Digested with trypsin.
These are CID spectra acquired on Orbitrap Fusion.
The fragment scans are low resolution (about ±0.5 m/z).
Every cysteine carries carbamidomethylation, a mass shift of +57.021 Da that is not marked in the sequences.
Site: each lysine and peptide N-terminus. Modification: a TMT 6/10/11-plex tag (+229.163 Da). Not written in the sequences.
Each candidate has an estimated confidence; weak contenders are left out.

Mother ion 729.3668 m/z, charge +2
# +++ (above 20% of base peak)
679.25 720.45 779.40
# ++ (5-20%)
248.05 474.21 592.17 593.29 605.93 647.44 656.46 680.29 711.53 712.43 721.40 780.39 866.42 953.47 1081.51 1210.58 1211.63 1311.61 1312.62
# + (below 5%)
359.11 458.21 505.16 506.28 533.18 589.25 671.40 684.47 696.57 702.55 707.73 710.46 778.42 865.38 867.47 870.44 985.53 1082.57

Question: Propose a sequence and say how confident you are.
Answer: YLSSVSSQETQ
Match confidence: 99%
Runners-up: n/a

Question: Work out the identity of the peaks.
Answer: y2 = 248.05, y4 = 505.16, y5 = 592.17, y6 = 679.25, y7 = 778.42, y8 = 865.38, b2 = 506.28, b3 = 593.29, b4 = 680.29, b5 = 779.40, b6 = 866.42, b7 = 953.47, b8 = 1081.51, b9 = 1210.58, b10 = 1311.61, y3-H2O = 359.11, precursor-H2O++ = 720.45, b5 isotope = 780.39, b6 isotope = 867.47, b8 isotope = 1082.57, b9 isotope = 1211.63, b10 isotope = 1312.62

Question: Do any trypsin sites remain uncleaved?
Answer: Count: 0.

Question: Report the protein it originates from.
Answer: Methylcrotonoyl-CoA carboxylase subunit alpha, mitochondrial (MCCC1, Q96RQ3), residues 636 to 646.

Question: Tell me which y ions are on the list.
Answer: y2, y4, y5, y6, y7 and y8.